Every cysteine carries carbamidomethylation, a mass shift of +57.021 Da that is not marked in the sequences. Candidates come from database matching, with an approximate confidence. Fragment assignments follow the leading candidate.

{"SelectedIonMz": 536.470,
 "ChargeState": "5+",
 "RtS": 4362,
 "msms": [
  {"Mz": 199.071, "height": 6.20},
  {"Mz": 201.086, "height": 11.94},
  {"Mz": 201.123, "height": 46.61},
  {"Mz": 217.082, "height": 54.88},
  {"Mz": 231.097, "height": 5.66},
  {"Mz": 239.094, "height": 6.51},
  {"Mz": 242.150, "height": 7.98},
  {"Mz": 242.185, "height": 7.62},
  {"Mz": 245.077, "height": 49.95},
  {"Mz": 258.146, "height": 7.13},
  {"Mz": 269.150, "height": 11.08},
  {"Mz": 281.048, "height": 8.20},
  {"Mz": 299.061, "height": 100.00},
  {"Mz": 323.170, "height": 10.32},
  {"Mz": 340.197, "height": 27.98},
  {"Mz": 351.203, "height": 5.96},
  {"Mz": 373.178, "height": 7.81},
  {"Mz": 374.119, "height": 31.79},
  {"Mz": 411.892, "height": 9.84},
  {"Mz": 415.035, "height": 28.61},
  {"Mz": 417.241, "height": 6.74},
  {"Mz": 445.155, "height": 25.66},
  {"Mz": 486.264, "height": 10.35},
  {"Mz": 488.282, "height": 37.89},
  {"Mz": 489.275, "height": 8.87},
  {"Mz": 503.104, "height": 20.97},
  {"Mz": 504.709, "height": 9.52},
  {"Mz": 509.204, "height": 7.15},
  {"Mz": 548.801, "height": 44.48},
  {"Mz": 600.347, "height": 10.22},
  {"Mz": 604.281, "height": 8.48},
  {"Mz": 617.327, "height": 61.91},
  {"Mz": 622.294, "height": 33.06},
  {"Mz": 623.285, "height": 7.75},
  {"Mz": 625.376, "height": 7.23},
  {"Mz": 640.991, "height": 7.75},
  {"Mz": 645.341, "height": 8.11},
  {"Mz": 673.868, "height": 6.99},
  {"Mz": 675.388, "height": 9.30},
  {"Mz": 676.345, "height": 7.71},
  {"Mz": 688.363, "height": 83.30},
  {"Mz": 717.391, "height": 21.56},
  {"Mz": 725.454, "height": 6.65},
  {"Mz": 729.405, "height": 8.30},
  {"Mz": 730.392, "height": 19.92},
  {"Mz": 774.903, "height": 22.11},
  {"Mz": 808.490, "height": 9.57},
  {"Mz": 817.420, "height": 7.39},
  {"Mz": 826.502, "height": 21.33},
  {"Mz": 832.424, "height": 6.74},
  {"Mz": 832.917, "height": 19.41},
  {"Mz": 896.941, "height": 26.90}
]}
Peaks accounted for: y9 2+ = 617.327; b2 = 201.123; y8 2+ = 548.801; internal DEE = 374.119; y14 2+ = 896.941; internal DEEA = 445.155; y12 2+ = 774.903; y11 2+ = 717.391; y9 3+ = 411.892; y15 3+ = 640.991; b11 2+ = 623.285; y5 = 625.376; y10 2+ = 673.868; y13 2+ = 832.424
Best hit: SLDEEAIKEDN(deam)SIHWERPQKPR
Confidence: 0.90
Close rivals: none
Mods: deamidation on N11
Intensity explained: 31%
Cleavages seen: 10 of 21
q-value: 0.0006
Precursor neutral mass: 2677.314 Da

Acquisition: Protein cleavage by trypsin. The mass spectrometer used for acquisition was Q Exactive Plus.